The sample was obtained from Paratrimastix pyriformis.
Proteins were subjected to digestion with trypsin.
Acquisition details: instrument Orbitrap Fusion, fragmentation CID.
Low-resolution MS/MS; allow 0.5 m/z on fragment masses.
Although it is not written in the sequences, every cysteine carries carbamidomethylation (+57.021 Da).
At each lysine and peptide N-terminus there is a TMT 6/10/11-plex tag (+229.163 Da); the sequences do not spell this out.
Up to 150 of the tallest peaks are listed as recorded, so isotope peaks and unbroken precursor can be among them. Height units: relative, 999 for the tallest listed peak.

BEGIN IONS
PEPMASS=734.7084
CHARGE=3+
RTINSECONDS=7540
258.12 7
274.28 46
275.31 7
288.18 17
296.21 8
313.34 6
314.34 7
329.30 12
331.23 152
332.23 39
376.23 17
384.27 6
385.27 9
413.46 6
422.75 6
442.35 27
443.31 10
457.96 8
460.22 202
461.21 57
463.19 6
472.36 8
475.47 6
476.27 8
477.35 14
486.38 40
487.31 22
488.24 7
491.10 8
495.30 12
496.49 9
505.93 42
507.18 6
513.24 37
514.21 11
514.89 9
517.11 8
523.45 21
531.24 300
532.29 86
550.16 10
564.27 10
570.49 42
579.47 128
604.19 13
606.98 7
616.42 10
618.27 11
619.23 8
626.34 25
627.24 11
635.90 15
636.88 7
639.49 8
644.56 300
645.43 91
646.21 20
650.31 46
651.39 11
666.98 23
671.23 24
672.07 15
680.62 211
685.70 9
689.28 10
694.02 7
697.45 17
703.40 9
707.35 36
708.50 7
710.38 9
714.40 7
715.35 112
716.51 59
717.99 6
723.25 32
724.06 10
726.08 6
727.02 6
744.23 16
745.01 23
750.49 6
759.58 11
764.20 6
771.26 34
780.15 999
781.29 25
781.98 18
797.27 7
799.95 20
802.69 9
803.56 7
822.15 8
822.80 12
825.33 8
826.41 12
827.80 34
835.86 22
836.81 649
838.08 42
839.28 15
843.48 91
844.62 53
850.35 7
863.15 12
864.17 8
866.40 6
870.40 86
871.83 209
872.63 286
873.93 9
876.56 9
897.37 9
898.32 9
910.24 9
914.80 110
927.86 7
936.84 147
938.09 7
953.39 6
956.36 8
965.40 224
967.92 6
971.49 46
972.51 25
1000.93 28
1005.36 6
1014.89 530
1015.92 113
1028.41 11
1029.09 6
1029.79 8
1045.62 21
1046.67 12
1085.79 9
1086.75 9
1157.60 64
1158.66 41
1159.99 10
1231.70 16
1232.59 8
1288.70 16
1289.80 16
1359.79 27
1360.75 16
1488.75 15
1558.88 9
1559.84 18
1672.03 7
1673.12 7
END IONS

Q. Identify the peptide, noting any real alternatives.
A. VSAYGYTGEMAQAIAEGVR (99%)

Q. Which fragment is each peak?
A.
| m/z | ion |
|---|---|
| 274.28 | y2 |
| 331.23 | y3 |
| 442.35 | y4-18 |
| 443.31 | y4-18 isotope |
| 460.22 | y4 |
| 461.21 | y4 isotope |
| 487.31 | b3 |
| 488.24 | b3 isotope |
| 513.24 | y5-18 |
| 514.21 | y5-18 isotope |
| 523.45 | y10(2+) |
| 531.24 | y5 |
| 532.29 | y5 isotope |
| 570.49 | b9-18(2+) |
| 579.47 | b9(2+) |
| 626.34 | y6-18 |
| 627.24 | y6-18 isotope |
| 644.56 | y6 or b10(2+) |
| 650.31 | b4 |
| 651.39 | b4 isotope |
| 666.98 | y13(2+) |
| 671.23 | b11-18(2+) |
| 680.62 | b11(2+) |
| 707.35 | b5 |
| 708.50 | b5 isotope |
| 715.35 | y7 |
| 716.51 | y7 isotope |
| 780.15 | b13(2+) |
| 836.81 | b14(2+) |
| 843.48 | y8 |
| 844.62 | y8 isotope |
| 870.40 | b6 |
| 871.83 | b15(2+) |
| 936.84 | b16(2+) |
| 965.40 | b17(2+) |
| 971.49 | b7 |
| 972.51 | b7 isotope |
| 1014.89 | b18(2+) |
| 1045.62 | y10 |
| 1046.67 | y10 isotope |
| 1157.60 | b9 |
| 1158.66 | b9 isotope |
| 1359.79 | b11 |
| 1360.75 | b11 isotope |

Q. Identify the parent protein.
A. Flavo-diiron protein FprA1 (PAPYR_9608, A0ABQ8UF57), residues 268 to 286; the same sequence is also encoded elsewhere (other genes: 1).

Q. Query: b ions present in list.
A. b3, b4, b5, b6, b7, b9, b11, b13, b14, b15, b16, b17 and b18.